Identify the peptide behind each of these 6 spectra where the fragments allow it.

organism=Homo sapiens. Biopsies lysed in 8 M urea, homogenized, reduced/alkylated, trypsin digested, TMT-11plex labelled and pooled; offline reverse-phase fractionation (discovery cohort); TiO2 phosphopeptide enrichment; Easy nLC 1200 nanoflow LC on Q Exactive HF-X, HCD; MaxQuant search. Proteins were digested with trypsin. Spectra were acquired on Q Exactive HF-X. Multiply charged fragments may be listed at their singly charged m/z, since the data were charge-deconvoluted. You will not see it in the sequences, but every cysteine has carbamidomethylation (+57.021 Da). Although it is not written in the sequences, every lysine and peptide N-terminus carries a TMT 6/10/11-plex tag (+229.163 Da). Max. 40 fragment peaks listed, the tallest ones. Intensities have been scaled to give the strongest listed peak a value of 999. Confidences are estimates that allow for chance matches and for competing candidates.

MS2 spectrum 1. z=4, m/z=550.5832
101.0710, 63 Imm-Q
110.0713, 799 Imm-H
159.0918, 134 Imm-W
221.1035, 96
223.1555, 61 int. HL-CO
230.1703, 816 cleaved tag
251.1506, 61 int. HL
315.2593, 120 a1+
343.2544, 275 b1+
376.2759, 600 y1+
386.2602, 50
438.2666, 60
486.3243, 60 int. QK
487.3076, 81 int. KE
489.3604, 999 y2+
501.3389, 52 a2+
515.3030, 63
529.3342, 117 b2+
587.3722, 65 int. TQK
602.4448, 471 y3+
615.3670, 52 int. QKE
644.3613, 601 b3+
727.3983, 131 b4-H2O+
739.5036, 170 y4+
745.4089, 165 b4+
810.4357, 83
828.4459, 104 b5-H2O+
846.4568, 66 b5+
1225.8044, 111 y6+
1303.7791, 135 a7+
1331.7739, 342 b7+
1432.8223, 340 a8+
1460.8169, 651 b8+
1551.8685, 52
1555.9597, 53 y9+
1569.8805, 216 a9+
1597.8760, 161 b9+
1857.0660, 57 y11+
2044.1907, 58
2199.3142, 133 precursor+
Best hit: IWDTTQKEHLLK [99%]
Mods: only the fixed ones
Calculated monoisotopic mass: 2198.3032 Da
Share of listed intensity explained: 95%
Cleavages seen: 11 of 11
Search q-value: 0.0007
From protein: WD repeat-containing protein 1 (WDR1, O75083)
Stretches of unproven order: none

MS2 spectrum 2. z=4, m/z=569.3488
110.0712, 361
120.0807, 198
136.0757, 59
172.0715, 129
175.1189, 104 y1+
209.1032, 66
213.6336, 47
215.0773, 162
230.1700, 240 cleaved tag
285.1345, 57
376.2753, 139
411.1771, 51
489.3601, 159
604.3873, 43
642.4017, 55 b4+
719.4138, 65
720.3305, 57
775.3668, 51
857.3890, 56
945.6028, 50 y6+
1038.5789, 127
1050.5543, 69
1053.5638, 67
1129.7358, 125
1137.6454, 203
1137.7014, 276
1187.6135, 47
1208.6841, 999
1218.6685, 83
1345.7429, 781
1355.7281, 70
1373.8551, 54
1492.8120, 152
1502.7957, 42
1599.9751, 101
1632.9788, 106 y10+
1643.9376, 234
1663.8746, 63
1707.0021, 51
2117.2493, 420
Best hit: ALLDNTKDKNTVVR [60%]

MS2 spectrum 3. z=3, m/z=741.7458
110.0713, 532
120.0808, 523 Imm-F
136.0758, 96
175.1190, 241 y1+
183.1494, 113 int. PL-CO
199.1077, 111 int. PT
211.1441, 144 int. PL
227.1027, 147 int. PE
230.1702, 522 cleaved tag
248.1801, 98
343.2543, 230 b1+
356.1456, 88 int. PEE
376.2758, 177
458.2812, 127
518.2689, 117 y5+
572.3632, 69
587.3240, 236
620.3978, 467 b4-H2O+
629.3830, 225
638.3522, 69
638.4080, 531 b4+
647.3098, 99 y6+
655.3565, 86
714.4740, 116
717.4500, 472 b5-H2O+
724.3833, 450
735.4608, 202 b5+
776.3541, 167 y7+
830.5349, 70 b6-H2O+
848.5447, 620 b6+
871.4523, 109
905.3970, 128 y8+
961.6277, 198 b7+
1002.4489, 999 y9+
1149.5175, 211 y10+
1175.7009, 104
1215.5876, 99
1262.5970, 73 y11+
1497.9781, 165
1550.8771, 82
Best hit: LPPTPLLLFPEEEATNGR [99%]
Mods: only the fixed ones
Calculated monoisotopic mass: 2222.2150 Da
Share of listed intensity explained: 70%
Cleavages seen: 12 of 17
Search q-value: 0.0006
From protein: Lipid droplet-regulating VLDL assembly factor AUP1 (AUP1, Q9Y679)
Stretches of unproven order: P2-T4, A14-G17

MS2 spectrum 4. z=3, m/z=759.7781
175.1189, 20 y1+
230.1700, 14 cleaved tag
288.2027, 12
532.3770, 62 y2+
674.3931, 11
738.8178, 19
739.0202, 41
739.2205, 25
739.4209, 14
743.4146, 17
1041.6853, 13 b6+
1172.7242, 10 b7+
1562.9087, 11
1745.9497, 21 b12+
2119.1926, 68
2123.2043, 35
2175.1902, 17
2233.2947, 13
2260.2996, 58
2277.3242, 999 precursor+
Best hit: KGVAINMVTEEDKR [90%]
Mods: only the fixed ones
Calculated monoisotopic mass: 2276.3131 Da
Share of listed intensity explained: 77%
Cleavages seen: 4 of 13
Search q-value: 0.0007
From protein: Eukaryotic initiation factor 4A-I (EIF4A1, P60842)
Stretches of unproven order: K1-N6, V8-D12

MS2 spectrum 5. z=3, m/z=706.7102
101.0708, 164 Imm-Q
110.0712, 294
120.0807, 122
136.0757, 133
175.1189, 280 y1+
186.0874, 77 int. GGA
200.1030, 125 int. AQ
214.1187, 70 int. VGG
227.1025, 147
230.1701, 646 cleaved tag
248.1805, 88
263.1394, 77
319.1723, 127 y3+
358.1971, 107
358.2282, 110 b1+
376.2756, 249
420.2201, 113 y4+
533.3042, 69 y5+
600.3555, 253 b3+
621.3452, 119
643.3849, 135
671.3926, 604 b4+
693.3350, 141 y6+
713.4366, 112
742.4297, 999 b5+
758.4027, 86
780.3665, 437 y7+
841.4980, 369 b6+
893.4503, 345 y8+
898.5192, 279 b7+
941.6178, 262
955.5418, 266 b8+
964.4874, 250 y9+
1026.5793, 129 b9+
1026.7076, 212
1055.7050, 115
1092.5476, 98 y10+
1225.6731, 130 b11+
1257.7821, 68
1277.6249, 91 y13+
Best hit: QLEAAVGGAQALSCLTGSR [99%]
Mods: only the fixed ones
Calculated monoisotopic mass: 2117.1102 Da
Share of listed intensity explained: 73%
Cleavages seen: 16 of 18
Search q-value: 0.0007
From protein: Xylulose kinase (XYLB, O75191)
Stretches of unproven order: L2-E3, G17-S18

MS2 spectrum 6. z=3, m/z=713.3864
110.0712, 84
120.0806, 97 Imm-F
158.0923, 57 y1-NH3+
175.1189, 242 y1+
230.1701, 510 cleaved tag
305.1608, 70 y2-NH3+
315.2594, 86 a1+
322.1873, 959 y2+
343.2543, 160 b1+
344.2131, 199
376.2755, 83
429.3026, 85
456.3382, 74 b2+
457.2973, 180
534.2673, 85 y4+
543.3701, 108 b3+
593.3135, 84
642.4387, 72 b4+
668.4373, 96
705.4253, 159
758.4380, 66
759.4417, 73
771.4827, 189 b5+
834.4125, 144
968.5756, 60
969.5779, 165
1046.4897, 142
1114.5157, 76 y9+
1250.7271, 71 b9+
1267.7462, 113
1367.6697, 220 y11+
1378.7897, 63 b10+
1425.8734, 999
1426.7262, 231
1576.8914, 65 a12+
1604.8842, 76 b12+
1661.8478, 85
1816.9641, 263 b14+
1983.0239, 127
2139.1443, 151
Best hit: LISVEPRPEQPEPDFR [99%]
Mods: only the fixed ones
Calculated monoisotopic mass: 2137.1371 Da
Share of listed intensity explained: 52%
Cleavages seen: 11 of 15
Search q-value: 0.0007
From protein: Unconventional myosin-Ig (MYO1G, B0I1T2)
Stretches of unproven order: P6-R7, P8-E9, P11-E12, P13-D14